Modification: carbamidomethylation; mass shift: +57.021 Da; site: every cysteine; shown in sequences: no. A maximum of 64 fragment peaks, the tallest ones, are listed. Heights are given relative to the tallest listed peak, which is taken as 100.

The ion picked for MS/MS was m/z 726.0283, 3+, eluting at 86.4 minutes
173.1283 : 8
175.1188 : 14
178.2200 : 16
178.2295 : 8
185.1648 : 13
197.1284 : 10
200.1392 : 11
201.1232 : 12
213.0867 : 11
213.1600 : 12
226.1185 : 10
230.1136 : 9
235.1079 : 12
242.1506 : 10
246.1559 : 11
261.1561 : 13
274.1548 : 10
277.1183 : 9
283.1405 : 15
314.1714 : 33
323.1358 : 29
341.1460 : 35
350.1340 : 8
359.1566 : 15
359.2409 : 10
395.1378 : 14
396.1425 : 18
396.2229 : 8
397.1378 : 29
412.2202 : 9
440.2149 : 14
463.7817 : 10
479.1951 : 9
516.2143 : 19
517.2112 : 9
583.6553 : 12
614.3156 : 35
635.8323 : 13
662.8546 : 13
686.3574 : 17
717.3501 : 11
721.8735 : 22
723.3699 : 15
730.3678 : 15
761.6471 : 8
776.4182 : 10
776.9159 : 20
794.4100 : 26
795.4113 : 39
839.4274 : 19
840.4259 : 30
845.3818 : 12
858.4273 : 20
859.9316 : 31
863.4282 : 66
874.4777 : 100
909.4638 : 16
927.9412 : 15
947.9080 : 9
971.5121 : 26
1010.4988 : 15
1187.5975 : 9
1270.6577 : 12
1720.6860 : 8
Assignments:
mz,ion
175.1188,y1 +R
246.1559,y2 +A
359.2409,y3 +I
730.3678,y6 +M[+15.9949]SH
858.4273,y7 +Q
971.5121,y8 +L
1270.6577,y11 +GEI
635.8323,y11++
686.3574,y12++ +T
721.8735,y13++ +A
795.4113,y14++ +F
859.9316,y15++ +E
909.4638,y16++ +V
359.1566,b3 +ETQ
213.0867,b2-H2O
341.1460,b3-H2O
440.2149,b4-H2O
230.1136,ATG internal
Best candidate: ETQVEFATGEILQM[+15.9949]SHIAR (prob. 0.99)
Elemental formula: C93H150N26O32S
Matched intensity: 29%
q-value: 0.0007
Source protein: Hemicentin-1 (HMCN1, Q96RW7)
Position in protein: 4958-4976
Measured neutral mass: 2175.063 Da

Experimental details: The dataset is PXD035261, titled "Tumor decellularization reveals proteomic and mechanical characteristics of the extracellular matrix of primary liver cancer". Origin (species): Homo sapiens. The sample was digested using trypsin. Instrument used: Orbitrap Fusion Lumos. Fragmentation used: HCD.